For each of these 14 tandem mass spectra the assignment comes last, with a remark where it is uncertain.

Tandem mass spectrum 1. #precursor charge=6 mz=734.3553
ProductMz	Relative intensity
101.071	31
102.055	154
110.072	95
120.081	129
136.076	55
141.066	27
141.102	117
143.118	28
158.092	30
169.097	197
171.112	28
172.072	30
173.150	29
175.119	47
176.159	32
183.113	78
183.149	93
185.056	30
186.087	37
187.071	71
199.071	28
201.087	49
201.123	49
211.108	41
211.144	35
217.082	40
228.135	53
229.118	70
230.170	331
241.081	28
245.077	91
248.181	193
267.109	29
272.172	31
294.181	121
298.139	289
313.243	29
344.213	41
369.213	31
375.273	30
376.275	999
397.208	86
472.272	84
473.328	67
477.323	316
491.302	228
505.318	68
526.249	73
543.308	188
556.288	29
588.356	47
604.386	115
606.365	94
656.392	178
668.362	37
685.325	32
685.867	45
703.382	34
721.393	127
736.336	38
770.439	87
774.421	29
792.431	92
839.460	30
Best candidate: unassigned
Measured neutral mass: 4400.088 Da

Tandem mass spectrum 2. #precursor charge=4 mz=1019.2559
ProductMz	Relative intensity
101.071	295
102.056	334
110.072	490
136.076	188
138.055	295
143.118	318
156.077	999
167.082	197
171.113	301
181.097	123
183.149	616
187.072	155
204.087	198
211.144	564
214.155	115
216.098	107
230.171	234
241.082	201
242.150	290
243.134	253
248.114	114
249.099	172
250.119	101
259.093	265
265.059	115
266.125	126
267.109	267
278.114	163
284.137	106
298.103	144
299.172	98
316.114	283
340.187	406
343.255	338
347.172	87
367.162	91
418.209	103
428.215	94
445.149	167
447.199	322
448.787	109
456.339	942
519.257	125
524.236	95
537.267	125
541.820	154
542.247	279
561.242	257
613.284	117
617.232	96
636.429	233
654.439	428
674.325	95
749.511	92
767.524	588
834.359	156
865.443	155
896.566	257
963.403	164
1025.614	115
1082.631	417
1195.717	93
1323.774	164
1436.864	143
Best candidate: no peptide assigned
Measured neutral mass: 4072.994 Da

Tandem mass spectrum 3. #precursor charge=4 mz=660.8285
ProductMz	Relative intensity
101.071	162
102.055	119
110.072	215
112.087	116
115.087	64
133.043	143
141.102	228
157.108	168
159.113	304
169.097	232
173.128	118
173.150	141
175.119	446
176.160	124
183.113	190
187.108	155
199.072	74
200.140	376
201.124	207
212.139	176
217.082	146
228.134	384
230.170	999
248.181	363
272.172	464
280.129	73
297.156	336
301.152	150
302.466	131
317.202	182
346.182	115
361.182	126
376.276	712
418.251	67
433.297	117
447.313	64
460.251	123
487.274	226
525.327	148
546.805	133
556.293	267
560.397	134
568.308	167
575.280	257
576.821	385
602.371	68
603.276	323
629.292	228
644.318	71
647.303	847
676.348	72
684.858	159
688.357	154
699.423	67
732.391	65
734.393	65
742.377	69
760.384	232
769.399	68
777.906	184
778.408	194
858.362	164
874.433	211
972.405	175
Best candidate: unassigned
Measured neutral mass: 2639.285 Da

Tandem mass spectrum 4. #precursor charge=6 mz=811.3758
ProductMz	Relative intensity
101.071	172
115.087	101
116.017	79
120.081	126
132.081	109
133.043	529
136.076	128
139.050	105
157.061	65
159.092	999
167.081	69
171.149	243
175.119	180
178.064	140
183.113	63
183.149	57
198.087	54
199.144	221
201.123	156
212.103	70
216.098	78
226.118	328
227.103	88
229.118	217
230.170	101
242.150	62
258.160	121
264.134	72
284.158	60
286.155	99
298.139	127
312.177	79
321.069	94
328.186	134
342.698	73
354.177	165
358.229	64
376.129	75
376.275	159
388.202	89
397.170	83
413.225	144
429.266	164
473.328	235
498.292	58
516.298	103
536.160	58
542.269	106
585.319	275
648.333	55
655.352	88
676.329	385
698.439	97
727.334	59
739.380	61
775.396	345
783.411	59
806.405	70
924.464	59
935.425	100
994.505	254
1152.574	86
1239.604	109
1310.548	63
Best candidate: unknown
Measured neutral mass: 4862.211 Da

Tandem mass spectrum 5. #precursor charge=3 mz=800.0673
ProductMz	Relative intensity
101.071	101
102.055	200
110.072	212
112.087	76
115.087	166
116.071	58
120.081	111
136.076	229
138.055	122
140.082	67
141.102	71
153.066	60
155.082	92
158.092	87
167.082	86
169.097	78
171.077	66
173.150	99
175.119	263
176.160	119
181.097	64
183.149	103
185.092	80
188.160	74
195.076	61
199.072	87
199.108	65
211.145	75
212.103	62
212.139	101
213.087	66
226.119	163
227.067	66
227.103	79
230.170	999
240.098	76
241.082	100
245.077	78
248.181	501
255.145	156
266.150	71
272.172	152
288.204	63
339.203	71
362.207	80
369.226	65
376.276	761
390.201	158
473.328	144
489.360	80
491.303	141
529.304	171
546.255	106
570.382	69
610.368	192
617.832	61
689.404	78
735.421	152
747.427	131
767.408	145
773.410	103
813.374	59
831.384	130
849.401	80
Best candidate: unassigned
Measured neutral mass: 2397.180 Da

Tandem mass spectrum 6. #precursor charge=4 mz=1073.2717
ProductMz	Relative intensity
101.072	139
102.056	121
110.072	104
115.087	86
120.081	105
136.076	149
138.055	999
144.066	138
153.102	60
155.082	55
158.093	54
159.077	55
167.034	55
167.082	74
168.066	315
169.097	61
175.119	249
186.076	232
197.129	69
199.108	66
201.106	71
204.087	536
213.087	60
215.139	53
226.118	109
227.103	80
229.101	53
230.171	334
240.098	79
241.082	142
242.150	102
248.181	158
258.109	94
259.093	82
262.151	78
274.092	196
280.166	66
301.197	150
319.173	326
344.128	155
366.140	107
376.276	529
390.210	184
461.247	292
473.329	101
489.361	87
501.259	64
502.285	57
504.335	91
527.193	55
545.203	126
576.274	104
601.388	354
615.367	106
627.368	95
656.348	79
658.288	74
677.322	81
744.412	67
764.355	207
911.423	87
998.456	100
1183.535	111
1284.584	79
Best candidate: no reliable match
Measured neutral mass: 4289.058 Da

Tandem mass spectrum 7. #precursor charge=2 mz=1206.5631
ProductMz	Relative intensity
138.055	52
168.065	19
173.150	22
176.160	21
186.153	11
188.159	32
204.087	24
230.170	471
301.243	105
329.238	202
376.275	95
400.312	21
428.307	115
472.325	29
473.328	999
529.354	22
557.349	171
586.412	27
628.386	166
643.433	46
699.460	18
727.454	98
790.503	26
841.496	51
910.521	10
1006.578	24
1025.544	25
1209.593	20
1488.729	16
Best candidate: no reliable match
Measured neutral mass: 2411.112 Da

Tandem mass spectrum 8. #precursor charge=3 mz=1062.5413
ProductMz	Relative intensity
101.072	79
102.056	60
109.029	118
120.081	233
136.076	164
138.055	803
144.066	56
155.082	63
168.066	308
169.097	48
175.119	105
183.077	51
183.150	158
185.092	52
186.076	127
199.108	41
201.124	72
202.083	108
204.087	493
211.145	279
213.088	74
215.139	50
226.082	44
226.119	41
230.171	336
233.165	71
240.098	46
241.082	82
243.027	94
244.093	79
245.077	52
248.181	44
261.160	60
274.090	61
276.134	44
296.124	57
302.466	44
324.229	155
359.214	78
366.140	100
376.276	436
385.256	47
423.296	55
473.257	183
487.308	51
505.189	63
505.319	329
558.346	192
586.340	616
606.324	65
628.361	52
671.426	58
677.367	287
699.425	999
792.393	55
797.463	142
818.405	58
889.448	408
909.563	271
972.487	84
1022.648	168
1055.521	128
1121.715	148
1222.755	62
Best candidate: no peptide assigned
Measured neutral mass: 3184.602 Da

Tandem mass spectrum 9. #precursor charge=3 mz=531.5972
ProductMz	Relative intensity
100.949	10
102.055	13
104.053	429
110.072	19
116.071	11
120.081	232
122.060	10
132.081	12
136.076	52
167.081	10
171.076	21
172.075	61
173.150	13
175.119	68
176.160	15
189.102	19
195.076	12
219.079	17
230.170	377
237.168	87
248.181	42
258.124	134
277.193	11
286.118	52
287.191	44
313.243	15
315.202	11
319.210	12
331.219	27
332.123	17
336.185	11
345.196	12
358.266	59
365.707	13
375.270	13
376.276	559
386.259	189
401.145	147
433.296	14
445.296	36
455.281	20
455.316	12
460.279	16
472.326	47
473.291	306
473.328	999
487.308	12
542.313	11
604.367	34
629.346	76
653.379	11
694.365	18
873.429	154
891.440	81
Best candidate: [TMT6plex]-GVSSS[Phospho]FDMPK[TMT6plex]
Confidence in the match: 0.55
Not ruled out: [TMT6plex]-GVSS[Phospho]SFDMPK[TMT6plex] (0.40)
The site of the modification is ambiguous.
Source protein: FYVE, RhoGEF and PH domain-containing protein 6 (FGD6, Q6ZV73)
Location: 550-559
Species: Homo sapiens
Measured neutral mass: 1591.770 Da
Fragment annotation, taking the likeliest candidate: 473.33: y2; 376.28: y1; 104.05: imm M; 230.17: whole tag; 473.29: b3; 120.08: imm F; 386.26: b2; 237.17: y2²⁺; 891.44: b7-H3PO4; 629.35: b5-H3PO4; 358.27: a2; 287.19: b1; 445.30: a3; 604.37: y3; 455.28: b3-H2O; 455.32: y2-H2O; 542.31: b4-H2O

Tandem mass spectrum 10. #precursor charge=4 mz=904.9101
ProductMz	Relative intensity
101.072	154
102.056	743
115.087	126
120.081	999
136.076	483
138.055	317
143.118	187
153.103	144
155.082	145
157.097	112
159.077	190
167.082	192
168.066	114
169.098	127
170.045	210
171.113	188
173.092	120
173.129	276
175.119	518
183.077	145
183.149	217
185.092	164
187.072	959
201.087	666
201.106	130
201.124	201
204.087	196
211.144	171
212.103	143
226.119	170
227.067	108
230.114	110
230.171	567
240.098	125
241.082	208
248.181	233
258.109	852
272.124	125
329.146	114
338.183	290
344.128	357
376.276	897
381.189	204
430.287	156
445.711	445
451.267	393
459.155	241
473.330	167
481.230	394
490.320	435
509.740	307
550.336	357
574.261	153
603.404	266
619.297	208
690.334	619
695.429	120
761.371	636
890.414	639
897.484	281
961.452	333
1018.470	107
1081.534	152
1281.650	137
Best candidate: unidentified
Measured neutral mass: 3615.611 Da

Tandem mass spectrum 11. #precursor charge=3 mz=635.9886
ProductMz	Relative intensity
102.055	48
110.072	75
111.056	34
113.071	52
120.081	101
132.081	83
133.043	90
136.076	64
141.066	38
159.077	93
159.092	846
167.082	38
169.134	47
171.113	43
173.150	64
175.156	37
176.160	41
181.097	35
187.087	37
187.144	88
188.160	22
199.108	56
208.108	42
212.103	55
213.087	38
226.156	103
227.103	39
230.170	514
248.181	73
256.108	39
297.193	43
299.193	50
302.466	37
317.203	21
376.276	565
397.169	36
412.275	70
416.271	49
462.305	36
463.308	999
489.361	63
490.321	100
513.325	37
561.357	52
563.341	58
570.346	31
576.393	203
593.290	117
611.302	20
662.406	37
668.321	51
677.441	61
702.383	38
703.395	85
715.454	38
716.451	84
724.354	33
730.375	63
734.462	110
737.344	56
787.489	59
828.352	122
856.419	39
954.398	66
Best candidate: [TMT6plex]-S[Phospho]LTGC[Carbamidomethyl]WSAGTISK[TMT6plex]
Confidence in the match: 0.85
Not ruled out: [TMT6plex]-SLT[Phospho]GC[Carbamidomethyl]WSAGTISK[TMT6plex] (0.10)
The site of the modification is ambiguous.
Formula: C74[13C]8H135N18[15N]2O27PS
Calculated monoisotopic mass: 1904.9473 Da
Explained intensity: 65%
Source protein: Keratin, type II cytoskeletal 80 (KRT80, Q6KB66)
Location: 45-57
Species: Homo sapiens
Measured neutral mass: 1904.944 Da
Fragment annotation, taking the likeliest candidate: 463.31: y2; 159.09: imm W; 376.28: y1; 230.17: whole tag; 576.39: y3; 828.35: b5; 593.29: b3-H2O; 734.46: y5; 159.08: int TG; 133.04: imm C(cam); 716.45: y5-H2O; 412.28: b2-H3PO4; 730.38: b5-H3PO4; 677.44: y4; 787.49: y6-H2O; 668.32: b4; 141.07: int TG-H2O; 513.33: b3-H3PO4; 397.17: b1; 570.35: b4-H3PO4; 611.30: b3

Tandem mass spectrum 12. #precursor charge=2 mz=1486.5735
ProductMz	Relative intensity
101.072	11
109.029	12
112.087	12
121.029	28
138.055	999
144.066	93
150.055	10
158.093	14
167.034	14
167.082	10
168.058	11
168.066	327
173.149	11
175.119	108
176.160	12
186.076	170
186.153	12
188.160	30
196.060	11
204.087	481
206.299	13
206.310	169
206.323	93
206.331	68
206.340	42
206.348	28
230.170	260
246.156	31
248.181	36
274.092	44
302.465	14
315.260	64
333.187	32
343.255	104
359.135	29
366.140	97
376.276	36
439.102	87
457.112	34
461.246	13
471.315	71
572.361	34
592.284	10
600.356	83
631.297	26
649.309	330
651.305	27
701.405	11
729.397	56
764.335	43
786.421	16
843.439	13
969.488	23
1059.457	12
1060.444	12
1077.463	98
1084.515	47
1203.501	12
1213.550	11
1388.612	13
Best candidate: no confident match
Measured neutral mass: 2971.132 Da

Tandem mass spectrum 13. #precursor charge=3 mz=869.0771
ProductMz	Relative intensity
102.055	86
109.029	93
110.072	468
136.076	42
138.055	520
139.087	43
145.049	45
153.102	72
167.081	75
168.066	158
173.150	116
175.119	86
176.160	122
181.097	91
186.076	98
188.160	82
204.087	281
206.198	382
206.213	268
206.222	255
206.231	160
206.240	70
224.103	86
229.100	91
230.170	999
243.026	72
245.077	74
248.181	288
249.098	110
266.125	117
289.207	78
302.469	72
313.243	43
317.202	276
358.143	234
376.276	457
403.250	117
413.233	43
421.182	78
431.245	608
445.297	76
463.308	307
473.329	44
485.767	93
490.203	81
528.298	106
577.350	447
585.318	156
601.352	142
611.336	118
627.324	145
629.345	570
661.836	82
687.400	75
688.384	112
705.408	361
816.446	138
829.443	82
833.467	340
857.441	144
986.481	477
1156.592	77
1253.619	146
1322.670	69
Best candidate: not identified
Measured neutral mass: 2604.209 Da

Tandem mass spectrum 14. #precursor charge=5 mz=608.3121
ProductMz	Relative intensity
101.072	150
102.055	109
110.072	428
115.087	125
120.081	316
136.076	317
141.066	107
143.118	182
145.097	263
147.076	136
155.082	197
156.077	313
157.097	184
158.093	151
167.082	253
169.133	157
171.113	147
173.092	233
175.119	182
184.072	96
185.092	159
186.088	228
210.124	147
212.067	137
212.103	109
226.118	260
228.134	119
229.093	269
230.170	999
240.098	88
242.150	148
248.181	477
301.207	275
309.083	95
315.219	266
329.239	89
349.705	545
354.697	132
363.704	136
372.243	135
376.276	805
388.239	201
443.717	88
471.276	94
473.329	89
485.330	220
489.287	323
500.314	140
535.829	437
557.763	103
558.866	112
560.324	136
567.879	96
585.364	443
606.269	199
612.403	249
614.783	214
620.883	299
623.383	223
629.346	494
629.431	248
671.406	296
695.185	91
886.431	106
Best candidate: [TMT6plex]-ASTAS[Phospho]PC[Carbamidomethyl]NNNINAATAVALQEPRK[TMT6plex] via the M+1 peak
Confidence in the match: 0.95
Formula: C118[13C]8H213N36[15N]2O44PS
Calculated monoisotopic mass: 3035.5265 Da
Explained intensity: 43%
Source protein: La-related protein 4 (LARP4, Q71RC2)
Location: 593-616
Species: Homo sapiens
Measured neutral mass: 3036.524 Da (M+1 peak)
Fragment annotation: 230.17: whole tag; 376.28: y1; 629.35: b5-H3PO4; 585.36: y8²⁺; 535.83: y7²⁺; 489.29: b3; 620.88: y9²⁺; 671.41: y10²⁺; 301.21: b1; 315.22: y3²⁺; 612.40: y3-NH3; 629.43: y3; 388.24: b2; 101.07: imm Q; 242.15: int AVA; 500.31: y6²⁺; 560.32: b4; 102.06: imm E; 886.43: b7-H3PO4; 471.28: b3-H2O

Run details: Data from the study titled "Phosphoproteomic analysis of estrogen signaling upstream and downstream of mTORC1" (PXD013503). The sample was prepared from Homo sapiens. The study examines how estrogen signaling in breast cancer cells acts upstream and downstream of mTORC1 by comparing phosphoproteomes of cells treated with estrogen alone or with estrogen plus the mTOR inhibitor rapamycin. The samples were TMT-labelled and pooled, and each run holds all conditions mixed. The instrument was Q Exactive.